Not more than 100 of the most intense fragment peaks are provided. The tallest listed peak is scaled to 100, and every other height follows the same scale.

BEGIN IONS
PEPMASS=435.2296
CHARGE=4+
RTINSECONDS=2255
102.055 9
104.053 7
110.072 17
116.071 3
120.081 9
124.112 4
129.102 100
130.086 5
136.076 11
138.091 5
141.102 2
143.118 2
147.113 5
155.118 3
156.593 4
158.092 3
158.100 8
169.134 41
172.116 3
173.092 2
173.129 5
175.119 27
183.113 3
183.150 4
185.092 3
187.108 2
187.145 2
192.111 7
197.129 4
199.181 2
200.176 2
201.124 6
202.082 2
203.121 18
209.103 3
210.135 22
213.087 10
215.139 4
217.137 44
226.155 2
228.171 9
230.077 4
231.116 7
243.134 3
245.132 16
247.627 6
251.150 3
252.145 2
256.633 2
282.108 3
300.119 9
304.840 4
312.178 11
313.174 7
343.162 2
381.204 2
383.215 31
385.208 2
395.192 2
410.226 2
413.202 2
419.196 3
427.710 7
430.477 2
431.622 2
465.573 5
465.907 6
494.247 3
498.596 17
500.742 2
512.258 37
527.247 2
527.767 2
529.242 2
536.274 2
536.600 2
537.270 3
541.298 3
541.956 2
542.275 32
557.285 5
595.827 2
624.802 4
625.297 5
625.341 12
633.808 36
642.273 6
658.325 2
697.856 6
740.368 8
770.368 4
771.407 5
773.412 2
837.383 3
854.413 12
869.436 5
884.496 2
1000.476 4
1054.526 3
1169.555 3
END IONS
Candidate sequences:
1) IMVKPDSINDLEAHR (99%)
Modified residues: none; Chemical formula: C74H124N22O24S; Calculated mass: 1736.8880 Da; Mass error: +0.8 ppm; Backbone bonds with an ion: 14 of 14; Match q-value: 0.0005; Source protein: Ribonuclease Y (rny, O31774); Residues: 472-486; Measured neutral mass: 1736.889 Da
Peak identities:
102.055: imm E
104.053: imm M
110.072: imm H
156.593: y2^2
158.092: y1-NH3
173.129: internal-SI-CO
175.119: y1
183.113: internal-SI-H2O
185.092: internal-PD-CO
192.111: y3^2
200.176: internal-VK-CO
201.124: internal-SI
202.082: internal-ND-CO
203.121: internal-MV-CO
209.103: internal-AH
213.087: internal-PD
215.139: internal-LE-CO
217.137: a2
226.155: internal-KP
228.171: internal-VK
230.077: internal-ND
231.116: internal-MV
243.134: internal-LE
245.132: b2
247.627: y4-H2O^2
256.633: y4^2
282.108: internal-PDS-H2O
300.119: internal-PDS
312.178: y2
313.174: y5^2
343.162: internal-IND
383.215: y3
413.202: internal-PDSI
419.196: y7-NH3^2
427.710: y7^2
465.573: y12^3
465.907: y12^3 isotope
494.247: y4-H2O
498.596: y13^3
512.258: y4
527.247: internal-PDSIN
527.767: y9^2
542.275: y14^3
557.285: b10^2
624.802: y11-H2O^2
625.297: y11-NH3^2
625.341: y5
633.808: y11^2
642.273: internal-PDSIND
697.856: y12^2
740.368: y6
771.407: b7
837.383: y7-NH3
854.413: y7
884.496: b8
1054.526: y9
1169.555: y10

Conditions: Organism(s): Bacillus subtilis subsp. subtilis str. 168. Experimental condition: strain: 168; material: cell debris (insoluble fraction); treatment: in-cell crosslinking with DSSO; fraction: SCX 14. enzyme=trypsin. Which instrument? Q Exactive HF.